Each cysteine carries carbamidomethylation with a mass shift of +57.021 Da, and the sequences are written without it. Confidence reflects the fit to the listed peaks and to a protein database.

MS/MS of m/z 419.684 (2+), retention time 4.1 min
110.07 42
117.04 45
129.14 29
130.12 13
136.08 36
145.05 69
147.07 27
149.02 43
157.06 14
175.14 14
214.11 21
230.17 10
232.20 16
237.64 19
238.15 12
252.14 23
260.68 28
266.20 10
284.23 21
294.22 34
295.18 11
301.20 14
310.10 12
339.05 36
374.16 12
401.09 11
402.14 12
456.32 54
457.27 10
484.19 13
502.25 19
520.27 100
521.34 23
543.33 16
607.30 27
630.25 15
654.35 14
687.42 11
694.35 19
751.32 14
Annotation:
147.07,y1 +K
294.22,y2 +M[Oxidation]
520.27,y4 +PE
260.68,y4++
607.30,y5 +S
694.35,y6 +S
751.32,y7 +G
145.05,b2 +SG
232.20,b3 +S
129.14,y1-H2O
502.25,y4-H2O
214.11,b3-H2O
301.20,b4-H2O
117.04,a2
521.34,y4 M+1
Top hit: SGSSPEM[Oxidation]K
Reliability: 99%
Modified residues: oxidation on M7
Explained intensity: 50%
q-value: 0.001
Protein: Serine/arginine repetitive matrix protein 2 (Srrm2, Q8BTI8)
Neutral mass: 837.353 Da
Order taken from the database: P5-E6

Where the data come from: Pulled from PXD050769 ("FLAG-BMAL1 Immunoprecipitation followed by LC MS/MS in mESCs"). Organism: Mus musculus. Experimental condition: strain: embryonic stem cells; material: nuclear extract; genotype: FLAG-BMAL1 expressing; treatment: anti-FLAG immunoprecipitation; extract: anti-FLAG pull-down, on-bead tryptic digest. The protease here was trypsin. Recorded with HCD fragmentation (instrument: LTQ Orbitrap). Fragments were measured at unit resolution, so match them within 0.5 m/z.